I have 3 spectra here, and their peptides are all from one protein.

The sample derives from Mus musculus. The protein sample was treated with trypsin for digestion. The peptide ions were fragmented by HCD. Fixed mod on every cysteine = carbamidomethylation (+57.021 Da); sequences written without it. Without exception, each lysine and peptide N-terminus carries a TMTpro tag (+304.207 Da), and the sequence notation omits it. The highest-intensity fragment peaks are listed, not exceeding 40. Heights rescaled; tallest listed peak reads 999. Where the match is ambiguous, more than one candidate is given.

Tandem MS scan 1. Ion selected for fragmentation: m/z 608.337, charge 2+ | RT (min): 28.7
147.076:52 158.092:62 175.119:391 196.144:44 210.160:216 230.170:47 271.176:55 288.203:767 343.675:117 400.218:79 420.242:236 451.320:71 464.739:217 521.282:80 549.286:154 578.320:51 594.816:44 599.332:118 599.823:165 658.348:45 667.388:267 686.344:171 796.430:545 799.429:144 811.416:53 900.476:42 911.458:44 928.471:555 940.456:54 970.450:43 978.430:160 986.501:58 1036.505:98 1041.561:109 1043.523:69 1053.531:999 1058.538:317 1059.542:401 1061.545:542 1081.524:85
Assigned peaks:
175.119 → y1 +R
288.203 → y2 +L
667.388 → y5 +HLE
796.430 → y6 +E
420.242 → b1 +D
549.286 → b2 +E
686.344 → b3 +H
799.429 → b4 +L
400.218 → b4++
928.471 → b5 +E
464.739 → b5++
1041.561 → b6 +L
521.282 → b6++
158.092 → y1-NH3
271.176 → y2-NH3
658.348 → a3
900.476 → a5
599.332 → p-H2O++
599.823 → p-NH3++
Matches:
#1 DEHLELR - high

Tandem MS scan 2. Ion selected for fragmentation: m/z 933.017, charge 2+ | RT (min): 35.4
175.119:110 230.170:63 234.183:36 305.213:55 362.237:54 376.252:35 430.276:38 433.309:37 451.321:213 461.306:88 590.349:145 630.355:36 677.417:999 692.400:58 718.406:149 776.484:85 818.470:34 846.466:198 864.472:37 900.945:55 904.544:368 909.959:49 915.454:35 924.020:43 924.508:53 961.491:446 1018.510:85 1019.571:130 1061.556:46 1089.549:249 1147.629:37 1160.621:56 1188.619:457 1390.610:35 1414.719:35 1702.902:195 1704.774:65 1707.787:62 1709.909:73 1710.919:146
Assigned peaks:
451.321 → y1 +K
677.417 → y3 +PE
776.484 → y4 +V
904.544 → y6 +GA
1019.571 → y7 +D
1147.629 → y8 +Q
362.237 → b1 +G
461.306 → b2 +V
590.349 → b3 +E
718.406 → b4 +Q
846.466 → b5 +Q
961.491 → b6 +D
1018.510 → b7 +G
1089.549 → b8 +A
1188.619 → b9 +V
1414.719 → b11 +PE
433.309 → a2
818.470 → a5
1061.556 → a8
1160.621 → a9
924.020 → p-H2O++
924.508 → p-NH3++
305.213 → intact tag
Matches:
#1 GVEQQDGAVPEK - high

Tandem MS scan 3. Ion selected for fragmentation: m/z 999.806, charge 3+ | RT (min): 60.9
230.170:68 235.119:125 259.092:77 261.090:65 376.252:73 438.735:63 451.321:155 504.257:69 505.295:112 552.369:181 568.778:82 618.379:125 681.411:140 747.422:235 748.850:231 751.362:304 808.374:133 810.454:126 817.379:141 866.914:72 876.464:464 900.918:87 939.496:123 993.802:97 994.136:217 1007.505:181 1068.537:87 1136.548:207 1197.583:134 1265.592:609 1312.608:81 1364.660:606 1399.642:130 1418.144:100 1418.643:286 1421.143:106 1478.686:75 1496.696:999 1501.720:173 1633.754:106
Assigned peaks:
451.321 → y1 +K
552.369 → y2 +T
681.411 → y3 +E
810.454 → y4 +E
939.496 → y5 +E
1068.537 → y6 +E
1197.583 → y7 +E
1312.608 → y8 +D
1399.642 → y9 +S
1496.696 → y10 +P
748.850 → y10++
1633.754 → y11 +H
817.379 → y11++
866.914 → y12++ +V
376.252 → b1 +A
505.295 → b2 +E
618.379 → b3 +L
747.422 → b4 +E
876.464 → b5 +E
1007.505 → b6 +M
1136.548 → b7 +E
1265.592 → b8 +E
1364.660 → b9 +V
1501.720 → b10 +H
751.362 → b10++
900.918 → b13++ +PSD
1478.686 → y10-H2O
808.374 → y11-H2O++
993.802 → p-H2O+++
994.136 → p-NH3+++
235.119 → internal HP
259.092 → internal EE
261.090 → internal EM
Matches:
#1 AELEEMEEVHPSDEEEEETK - high

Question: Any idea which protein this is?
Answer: Microtubule-associated protein 1A (Map1a, Q9QYR6).